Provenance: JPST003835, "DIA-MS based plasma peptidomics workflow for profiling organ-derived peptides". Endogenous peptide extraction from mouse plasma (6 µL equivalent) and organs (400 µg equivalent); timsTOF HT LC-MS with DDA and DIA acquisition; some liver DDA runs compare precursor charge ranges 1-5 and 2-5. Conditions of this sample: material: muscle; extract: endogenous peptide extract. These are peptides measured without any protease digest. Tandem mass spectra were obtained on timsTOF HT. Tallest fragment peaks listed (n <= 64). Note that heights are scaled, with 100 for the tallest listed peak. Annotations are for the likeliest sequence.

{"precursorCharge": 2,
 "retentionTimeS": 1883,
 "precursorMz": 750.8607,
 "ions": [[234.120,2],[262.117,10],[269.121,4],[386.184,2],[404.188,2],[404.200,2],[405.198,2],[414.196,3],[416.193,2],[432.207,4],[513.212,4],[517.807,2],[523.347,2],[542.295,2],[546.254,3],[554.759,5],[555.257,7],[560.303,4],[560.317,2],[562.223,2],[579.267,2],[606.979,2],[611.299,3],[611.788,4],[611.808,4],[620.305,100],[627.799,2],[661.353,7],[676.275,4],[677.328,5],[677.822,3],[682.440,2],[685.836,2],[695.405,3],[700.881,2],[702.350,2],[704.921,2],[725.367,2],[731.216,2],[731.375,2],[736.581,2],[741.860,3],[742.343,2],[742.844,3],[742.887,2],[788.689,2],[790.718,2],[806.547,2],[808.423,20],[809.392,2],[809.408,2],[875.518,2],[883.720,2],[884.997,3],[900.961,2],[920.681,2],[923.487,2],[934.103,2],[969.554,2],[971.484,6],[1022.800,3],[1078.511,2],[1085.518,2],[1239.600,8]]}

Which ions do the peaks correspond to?
432.207 y5; 560.303 y6 +K; 661.353 y7 +T; 808.423 y8 +F; 971.484 y9 +Y; 1085.518 y10 +N; 1239.600 y12 +PG; 620.305 y12^2; 677.328 y13^2 +N; 262.117 b2 +FN; 416.193 b4 +PG; 627.799 b12^2; 414.196 y5-H2O; 542.295 y6-H2O; 611.299 y12-H2O^2; 611.788 y12-NH3^2; 513.212 b5-NH3; 676.275 b6-NH3; 554.759 b10-H2O^2; 555.257 b10-NH3^2; 234.120 a2; 741.860 precursor-H2O^2; 742.343 precursor-NH3^2; 742.844 precursor-NH3^2 isotope

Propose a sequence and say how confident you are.
FNPGNYFTKGGADL
Match confidence: 0.99

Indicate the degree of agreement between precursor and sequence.
Taking 750.8595 as the calculated m/z, the error equals +1.6 ppm.

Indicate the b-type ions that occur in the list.
b2, b4 and b12.

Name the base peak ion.
m/z 620.305 is due to y12^2, that is, the last 12 residues (PGNYFTKGGADL), charge 2+.